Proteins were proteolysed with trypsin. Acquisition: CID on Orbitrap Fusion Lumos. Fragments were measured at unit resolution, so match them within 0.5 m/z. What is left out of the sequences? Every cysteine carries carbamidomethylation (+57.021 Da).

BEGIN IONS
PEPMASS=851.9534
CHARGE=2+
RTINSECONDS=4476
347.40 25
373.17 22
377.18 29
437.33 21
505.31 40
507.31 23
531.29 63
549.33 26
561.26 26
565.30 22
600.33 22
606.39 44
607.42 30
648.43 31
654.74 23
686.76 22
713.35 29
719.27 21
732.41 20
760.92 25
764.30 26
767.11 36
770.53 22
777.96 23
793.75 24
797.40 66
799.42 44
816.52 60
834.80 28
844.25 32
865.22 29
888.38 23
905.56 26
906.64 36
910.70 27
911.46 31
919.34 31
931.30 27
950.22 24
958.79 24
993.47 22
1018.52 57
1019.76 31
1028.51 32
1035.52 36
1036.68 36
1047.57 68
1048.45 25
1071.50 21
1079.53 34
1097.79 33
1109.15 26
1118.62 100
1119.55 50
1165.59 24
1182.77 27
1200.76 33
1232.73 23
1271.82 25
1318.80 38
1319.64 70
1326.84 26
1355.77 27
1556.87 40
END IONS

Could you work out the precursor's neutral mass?
Taking the proton mass 1.00728 off the m/z and then multiplying by 2 gives 1701.892 Da.

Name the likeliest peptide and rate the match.
GITISIAHIEYQTEK (0.99)

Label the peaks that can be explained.
377.18: y3 | 505.31: y4 | 767.11: y13++ | 797.40: y6 | 906.64: b9 | 1035.52: b10 | 1047.57: y8 | 1048.45: y8 13C | 1118.62: y9 | 1119.55: y9 13C | 1318.80: y11 | 1326.84: b12 | 1556.87: b14

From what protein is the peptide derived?
Elongation factor Tu (tuf, U1G9Y4), residues 62 to 76.